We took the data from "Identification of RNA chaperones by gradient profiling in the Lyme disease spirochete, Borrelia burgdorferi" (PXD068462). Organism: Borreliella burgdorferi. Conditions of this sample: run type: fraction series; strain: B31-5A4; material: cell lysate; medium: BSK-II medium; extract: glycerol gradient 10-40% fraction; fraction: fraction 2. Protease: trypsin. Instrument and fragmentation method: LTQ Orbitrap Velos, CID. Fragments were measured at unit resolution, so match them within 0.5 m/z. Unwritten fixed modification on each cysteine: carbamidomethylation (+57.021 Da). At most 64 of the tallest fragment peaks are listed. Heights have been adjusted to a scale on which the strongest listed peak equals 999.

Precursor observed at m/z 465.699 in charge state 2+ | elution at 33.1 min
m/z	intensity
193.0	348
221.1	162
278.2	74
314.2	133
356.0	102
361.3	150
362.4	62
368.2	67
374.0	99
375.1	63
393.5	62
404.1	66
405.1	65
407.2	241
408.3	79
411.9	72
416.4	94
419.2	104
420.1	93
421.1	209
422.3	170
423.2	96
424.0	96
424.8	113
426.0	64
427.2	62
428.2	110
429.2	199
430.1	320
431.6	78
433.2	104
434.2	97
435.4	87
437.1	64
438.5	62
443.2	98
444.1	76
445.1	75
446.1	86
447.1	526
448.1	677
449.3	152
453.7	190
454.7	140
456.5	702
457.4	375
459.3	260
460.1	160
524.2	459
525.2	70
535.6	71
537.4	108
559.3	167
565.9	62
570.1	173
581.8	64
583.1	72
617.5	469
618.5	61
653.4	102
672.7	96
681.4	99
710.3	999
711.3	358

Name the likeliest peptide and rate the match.
GYGEYGER, fairly confident, 95%

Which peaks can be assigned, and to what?
361.3 → y(3)
524.2 → y(4)
653.4 → y(5)
710.3 → y(6)
221.1 → b(2)
278.2 → b(3)
407.2 → b(4)
570.1 → b(5)
193.0 → a(2)
456.5 → p-18^2
408.3 → b(4) M+1
525.2 → y(4) M+1
711.3 → y(6) M+1